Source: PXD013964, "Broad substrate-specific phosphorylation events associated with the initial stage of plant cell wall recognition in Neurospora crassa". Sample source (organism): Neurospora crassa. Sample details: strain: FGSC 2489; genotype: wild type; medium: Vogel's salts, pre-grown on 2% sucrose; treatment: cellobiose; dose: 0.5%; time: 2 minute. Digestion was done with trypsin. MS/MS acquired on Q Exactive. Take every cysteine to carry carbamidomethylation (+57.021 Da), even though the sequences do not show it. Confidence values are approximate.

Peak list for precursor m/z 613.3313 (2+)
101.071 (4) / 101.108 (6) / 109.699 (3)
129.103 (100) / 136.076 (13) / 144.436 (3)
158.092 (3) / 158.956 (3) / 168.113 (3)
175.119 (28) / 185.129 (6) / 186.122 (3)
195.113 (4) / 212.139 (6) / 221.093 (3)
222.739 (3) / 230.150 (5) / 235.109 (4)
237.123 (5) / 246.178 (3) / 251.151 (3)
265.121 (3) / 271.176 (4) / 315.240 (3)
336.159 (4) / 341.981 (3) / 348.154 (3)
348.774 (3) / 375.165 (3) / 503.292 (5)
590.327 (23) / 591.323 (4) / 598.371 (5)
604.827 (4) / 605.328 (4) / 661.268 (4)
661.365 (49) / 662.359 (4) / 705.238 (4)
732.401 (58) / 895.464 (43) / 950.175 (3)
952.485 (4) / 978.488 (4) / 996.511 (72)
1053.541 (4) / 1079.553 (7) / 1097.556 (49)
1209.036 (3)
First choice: KTTYAASSQIR, 99%
Mass error: +1.5 ppm | Bond coverage: 8 of 10 | Source protein: Small ribosomal subunit protein eS1 (rps1, Q871N9) | Location: 152-162 | Measured neutral mass: 1224.648 Da
Peak assignments:
Imm-Q 101.071
a1 101.108
Imm-Y 136.076
y1-NH3 158.092
y1 175.119
b2-H2O 212.139
b2 230.150
internal YA 235.109
y2-NH3 271.176
y4 503.292
y5 590.327
y6 661.365
y7 732.401
y8 895.464
y9 996.511
y10-H2O 1079.553
y10 1097.556